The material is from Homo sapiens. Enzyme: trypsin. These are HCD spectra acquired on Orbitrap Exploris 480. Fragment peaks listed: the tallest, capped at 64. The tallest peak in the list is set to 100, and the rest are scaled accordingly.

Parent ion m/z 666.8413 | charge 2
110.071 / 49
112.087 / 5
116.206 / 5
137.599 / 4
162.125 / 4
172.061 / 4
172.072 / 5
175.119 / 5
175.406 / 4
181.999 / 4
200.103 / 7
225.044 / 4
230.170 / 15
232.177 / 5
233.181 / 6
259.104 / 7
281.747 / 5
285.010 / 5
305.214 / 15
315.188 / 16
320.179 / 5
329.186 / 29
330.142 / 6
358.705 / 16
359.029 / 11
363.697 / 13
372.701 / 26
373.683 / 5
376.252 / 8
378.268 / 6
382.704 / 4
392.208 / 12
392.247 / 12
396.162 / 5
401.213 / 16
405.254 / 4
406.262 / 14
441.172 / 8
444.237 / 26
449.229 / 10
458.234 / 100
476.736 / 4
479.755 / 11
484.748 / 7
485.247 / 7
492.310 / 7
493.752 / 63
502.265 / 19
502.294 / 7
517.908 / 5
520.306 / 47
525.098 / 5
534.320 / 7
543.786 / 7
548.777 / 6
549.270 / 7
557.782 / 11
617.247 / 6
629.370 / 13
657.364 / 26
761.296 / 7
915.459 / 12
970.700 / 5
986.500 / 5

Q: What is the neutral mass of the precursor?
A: 1331.668 Da, i.e. (m/z − 1.00728) × 2.

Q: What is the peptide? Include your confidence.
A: [TMTpro]-SQHSGNAQVT (very strong, 98%)

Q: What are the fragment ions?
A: b1 (392.25); b2 (520.31); b3 (657.36); b5^2+ (401.21); b6 (915.46); b6^2+ (458.23); b7 (986.50); b7^2+ (493.75); b8^2+ (557.78); y3-H2O (329.19); b2-H2O (502.29); b5-H2O^2+ (392.21); b6-H2O^2+ (449.23); b7-H2O^2+ (484.75); b8-H2O^2+ (548.78); b8-NH3^2+ (549.27); a2 (492.31); a3 (629.37); internal GN (172.07); internal AQ (200.10); internal SGN (259.10); internal SGNA (330.14); internal HSGN (396.16); Imm-H (110.07); cleaved tag (305.21); b7-H2O^2+ isotope (485.25)